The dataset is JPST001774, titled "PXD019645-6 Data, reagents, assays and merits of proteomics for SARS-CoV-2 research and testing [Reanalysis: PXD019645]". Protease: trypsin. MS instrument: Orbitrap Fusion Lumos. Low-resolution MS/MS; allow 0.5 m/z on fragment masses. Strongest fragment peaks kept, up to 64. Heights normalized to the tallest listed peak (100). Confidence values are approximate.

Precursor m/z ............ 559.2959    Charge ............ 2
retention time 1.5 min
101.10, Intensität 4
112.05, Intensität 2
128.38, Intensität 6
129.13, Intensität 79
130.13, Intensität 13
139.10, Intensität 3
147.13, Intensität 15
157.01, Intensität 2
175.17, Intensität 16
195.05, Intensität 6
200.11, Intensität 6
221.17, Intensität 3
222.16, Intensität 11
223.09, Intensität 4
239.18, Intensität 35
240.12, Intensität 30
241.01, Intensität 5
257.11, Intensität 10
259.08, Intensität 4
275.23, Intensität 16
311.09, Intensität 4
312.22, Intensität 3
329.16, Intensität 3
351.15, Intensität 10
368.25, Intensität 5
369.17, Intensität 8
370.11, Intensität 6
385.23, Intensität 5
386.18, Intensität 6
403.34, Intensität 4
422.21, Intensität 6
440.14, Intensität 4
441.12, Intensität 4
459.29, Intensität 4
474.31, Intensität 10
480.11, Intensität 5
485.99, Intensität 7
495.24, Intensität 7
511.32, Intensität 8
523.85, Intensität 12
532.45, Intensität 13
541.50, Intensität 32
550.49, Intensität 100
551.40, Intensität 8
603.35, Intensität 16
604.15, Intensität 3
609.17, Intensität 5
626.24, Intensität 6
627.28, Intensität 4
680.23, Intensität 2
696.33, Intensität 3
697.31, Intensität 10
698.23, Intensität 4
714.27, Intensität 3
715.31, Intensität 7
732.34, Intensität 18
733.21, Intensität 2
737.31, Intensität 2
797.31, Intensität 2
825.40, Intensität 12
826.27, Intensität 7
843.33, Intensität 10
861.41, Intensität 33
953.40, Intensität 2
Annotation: a1 at 101.10, y1-H2O at 129.13, y1 at 147.13, b2-H2O at 239.18, b2 at 257.11, y2 at 275.23, b3-H2O at 368.25, b3-NH3 at 369.17, y3-H2O at 385.23, b3 at 386.18, y3 at 403.34, y4 at 474.31, y8++ at 495.24, precursor-H2O++ at 550.49, y5 at 603.35, b5-H2O at 626.24, b6-H2O at 697.31, y6 at 732.34, y6 iso1 at 733.21, b7-H2O at 825.40, b7 at 843.33, y7 at 861.41, b8-H2O at 953.40
Candidates:
- QKEEEAQKK [high, 99%]
Elemental formula: C46H80N14O18
Calculated mass: 1116.5775 Da
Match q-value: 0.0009
Neutral mass: 1116.577 Da